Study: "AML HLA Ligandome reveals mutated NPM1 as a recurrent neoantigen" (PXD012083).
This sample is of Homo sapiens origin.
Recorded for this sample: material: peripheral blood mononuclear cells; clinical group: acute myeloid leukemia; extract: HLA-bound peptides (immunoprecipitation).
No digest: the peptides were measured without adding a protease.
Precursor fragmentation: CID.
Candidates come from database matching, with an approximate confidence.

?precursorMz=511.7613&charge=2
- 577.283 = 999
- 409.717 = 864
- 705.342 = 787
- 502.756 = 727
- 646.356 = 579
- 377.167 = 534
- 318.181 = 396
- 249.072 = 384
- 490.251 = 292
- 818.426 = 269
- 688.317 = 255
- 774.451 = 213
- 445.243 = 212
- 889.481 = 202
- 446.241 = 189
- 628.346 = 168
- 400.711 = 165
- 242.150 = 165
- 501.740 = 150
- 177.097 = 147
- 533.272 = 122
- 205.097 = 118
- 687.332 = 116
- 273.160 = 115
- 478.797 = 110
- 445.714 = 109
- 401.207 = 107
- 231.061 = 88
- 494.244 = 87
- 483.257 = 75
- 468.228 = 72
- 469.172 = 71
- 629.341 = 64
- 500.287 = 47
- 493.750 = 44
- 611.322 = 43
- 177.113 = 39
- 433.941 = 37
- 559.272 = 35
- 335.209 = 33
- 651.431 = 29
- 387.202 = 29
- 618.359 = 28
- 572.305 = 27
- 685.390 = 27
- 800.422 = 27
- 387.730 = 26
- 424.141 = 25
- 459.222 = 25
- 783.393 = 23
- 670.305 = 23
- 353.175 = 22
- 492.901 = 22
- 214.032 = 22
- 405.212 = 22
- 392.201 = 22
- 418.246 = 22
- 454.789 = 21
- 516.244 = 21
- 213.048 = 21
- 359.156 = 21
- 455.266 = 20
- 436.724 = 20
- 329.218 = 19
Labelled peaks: 205.097 b2+, 231.061 y2-H2O+, 242.150 int(IQ), 249.072 y2+, 318.181 b3+, 329.218 int(SLK), 353.175 y6++, 359.156 y3-H2O+, 377.167 y3+, 387.730 b7++, 400.711 y7-H2O++, 401.207 y7-NH3++, 409.717 y7++, 418.246 a4+, 445.243 b8++, 446.241 b4+, 490.251 y4+, 502.756 p-H2O++, 516.244 b5-NH3+, 533.272 b5+, 559.272 y5-H2O+, 577.283 y5+, 618.359 a6+, 628.346 b6-H2O+, 646.356 b6+, 687.332 y6-H2O+, 688.317 y6-NH3+, 705.342 y6+, 774.451 b7+, 800.422 y7-H2O+, 818.426 y7+, 889.481 b8+
Leading candidate: GFIQSLKDD (very high, 99%)
Modifications: none
Error: +0.0 ppm
Explained intensity: 83%
Bond coverage: 7 of 8
Order taken from the database: G1-F2